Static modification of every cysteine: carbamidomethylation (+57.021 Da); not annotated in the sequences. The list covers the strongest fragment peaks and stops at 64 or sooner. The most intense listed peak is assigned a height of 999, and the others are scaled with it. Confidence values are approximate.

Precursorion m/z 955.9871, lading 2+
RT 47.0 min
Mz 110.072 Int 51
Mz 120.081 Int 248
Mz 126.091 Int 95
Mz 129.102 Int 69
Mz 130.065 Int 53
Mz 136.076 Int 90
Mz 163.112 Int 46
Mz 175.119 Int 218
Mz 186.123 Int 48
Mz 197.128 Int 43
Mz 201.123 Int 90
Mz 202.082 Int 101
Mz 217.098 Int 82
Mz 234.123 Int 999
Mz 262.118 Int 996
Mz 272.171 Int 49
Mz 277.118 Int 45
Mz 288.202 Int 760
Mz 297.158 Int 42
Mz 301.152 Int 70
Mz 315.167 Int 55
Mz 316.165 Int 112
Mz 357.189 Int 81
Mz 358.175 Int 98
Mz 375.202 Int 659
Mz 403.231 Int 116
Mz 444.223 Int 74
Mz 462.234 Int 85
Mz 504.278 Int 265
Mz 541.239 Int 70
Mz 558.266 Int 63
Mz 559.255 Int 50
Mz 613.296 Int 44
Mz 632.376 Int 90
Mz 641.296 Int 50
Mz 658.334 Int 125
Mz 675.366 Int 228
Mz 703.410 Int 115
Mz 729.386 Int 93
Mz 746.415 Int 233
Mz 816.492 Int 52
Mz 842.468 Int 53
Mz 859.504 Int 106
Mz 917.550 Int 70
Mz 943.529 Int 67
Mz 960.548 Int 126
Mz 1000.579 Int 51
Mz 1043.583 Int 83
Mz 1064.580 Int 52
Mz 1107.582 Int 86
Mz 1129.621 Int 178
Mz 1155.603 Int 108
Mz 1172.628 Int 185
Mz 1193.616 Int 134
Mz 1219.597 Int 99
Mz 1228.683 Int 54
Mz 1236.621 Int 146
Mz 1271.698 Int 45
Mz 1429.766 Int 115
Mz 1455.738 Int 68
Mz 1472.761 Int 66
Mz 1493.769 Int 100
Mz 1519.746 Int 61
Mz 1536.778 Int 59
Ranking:
1. NFISNVEM(ox)TLAK(carb)TDLR: good, 85%
Explained intensity: 73%; Cleavages seen: 12 of 15; Species: Streptomyces coelicolor; Precursor neutral mass: 1909.960 Da; Stretches of unproven order: N1-F2, N5-V6, A11-K12
Annotation: Imm-F at 120.081 | y1+ at 175.119 | int. IS at 201.123 | int. SN at 202.082 | a2+ at 234.123 | b2+ at 262.118 | y2+ at 288.202 | int. ISN-H2O at 297.158 | int. SNV at 301.152 | int. ISN at 315.167 | b3-H2O+ at 357.189 | b3-NH3+ at 358.175 | b3+ at 375.202 | y3+ at 403.231 | b4-H2O+ at 444.223 | b4+ at 462.234 | y4+ at 504.278 | b5-H2O+ at 558.266 | b5-NH3+ at 559.255 | y6-NH3+ at 729.386 | y6+ at 746.415 | y7-NH3+ at 842.468 | y7+ at 859.504 | y8-NH3+ at 943.529 | y8+ at 960.548 | y9-CH4SO+ at 1043.583 | y9+ at 1107.582 | y10-CH4SO+ at 1172.628 | y10-NH3+ at 1219.597 | y10+ at 1236.621 | y11-CH4SO+ at 1271.698 | y13-CH4SO+ at 1472.761 | y13-NH3+ at 1519.746 | y13+ at 1536.778

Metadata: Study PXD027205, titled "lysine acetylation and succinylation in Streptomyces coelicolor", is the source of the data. The sample originates from Streptomyces coelicolor. The sample: strain: M145; material: mycelium cells; medium: TSB with 50 mM glucose; time: log phase, 2 days. Digestion was done with trypsin. The fragmentation method was HCD, and the measurements were made on Q Exactive HF-X.